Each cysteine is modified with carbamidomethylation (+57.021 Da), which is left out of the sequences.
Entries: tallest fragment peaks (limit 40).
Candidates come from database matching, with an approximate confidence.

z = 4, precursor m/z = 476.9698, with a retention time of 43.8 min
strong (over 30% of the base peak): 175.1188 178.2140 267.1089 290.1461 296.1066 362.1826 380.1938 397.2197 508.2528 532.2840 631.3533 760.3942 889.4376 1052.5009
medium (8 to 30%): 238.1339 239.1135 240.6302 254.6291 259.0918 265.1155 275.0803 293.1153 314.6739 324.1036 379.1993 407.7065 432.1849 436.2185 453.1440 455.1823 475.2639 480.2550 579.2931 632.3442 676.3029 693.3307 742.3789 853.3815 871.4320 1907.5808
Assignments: 175.1188 y1, 290.1461 y2, 532.2840 y3, 631.3533 y4, 760.3942 y5, 889.4376 y6, 1052.5009 y7, 267.1089 b2, 380.1938 b3, 508.2528 b4, 254.6291 b4++, 579.2931 b5, 693.3307 b6, 742.3789 y5-H2O, 871.4320 y6-H2O, 436.2185 y6-H2O++, 362.1826 b3-H2O, 676.3029 b6-NH3, 239.1135 a2, 480.2550 a4, 259.0918 internal EE, 275.0803 internal NC, 293.1153 internal YE, 296.1066 internal CY-CO, 324.1036 internal CY, 453.1440 internal CYE
Best hit: HELQANCYEEVK[GG]DR
Reliability: 99%
Modifications: a diglycine remnant of ubiquitin on K12 | Theoretical neutral mass: 1903.8483 Da | Precursor mass error: +1.0 ppm | Bonds covered: 12 of 13 | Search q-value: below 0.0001 | Source protein: Cofilin-1 (CFL1, P23528) | Taxon: Homo sapiens | Precursor neutral mass: 1903.850 Da | Order not shown by the fragments: H1-E2

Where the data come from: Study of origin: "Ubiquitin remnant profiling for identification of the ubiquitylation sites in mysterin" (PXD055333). Source species: Homo sapiens. Experimental condition: strain: HEK293T; material: cells; genotype: mysterin RING finger mutant (H4014N) overexpression; extract: K-ε-GG ubiquitin remnant peptide enrichment. enzyme=trypsin. How were the spectra acquired? On Orbitrap Fusion Lumos, using HCD.